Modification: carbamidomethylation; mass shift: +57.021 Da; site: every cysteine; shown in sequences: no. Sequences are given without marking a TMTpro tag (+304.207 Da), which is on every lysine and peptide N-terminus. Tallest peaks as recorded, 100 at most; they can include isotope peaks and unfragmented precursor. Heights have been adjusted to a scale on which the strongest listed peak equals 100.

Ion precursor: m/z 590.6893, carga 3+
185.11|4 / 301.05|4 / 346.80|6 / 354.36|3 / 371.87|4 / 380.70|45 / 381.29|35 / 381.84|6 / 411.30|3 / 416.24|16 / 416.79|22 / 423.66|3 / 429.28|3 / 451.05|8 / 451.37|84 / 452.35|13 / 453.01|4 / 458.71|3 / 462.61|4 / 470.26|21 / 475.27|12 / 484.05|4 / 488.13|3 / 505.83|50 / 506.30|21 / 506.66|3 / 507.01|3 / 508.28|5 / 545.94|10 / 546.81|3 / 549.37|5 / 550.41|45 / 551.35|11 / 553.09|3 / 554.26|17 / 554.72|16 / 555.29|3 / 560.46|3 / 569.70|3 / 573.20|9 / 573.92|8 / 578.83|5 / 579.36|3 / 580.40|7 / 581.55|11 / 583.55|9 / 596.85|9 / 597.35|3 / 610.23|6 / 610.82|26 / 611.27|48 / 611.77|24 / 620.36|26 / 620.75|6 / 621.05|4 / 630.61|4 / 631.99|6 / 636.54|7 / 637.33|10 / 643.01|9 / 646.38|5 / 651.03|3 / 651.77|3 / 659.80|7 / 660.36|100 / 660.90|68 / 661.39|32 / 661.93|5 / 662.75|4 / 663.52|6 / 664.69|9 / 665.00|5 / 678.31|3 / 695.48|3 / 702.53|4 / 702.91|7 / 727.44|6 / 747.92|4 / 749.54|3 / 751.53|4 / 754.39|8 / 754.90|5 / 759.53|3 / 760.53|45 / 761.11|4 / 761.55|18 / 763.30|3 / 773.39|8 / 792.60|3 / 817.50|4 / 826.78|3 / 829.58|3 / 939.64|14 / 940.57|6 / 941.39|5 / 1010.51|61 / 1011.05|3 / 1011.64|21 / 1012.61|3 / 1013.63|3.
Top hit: ITSWM[+15.9949]APIVK 0.99
Formula: C70[13C]14H138N14[15N]4O20S; Explained intensity: 46%; Bonds covered: 5 of 9; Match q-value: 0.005; Organism: Macaca mulatta; Neutral mass: 1769.046 Da
Peak assignments: y1 = 451.37 | y2 = 550.41 | y3 = 663.52 | y4 = 760.53 | y4(2+) = 380.70 | y5(2+) = 416.24 | b5 = 939.64 | b5(2+) = 470.26 | b6 = 1010.51 | b6(2+) = 505.83 | b7(2+) = 554.26 | b8(2+) = 611.27 | b9(2+) = 660.36 | y1 13C = 452.35 | y2 13C = 551.35 | b5 13C = 940.57

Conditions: organism=Macaca mulatta. Experimental condition: run type: fraction series; material: seminal fluid; mixed conditions: pre-THC, moderate THC, heavy THC and post-discontinuation samples plus pooled reference. Proteolytic enzyme: trypsin. MS/MS acquired on Orbitrap Fusion. Fragment tolerance: 0.5 m/z.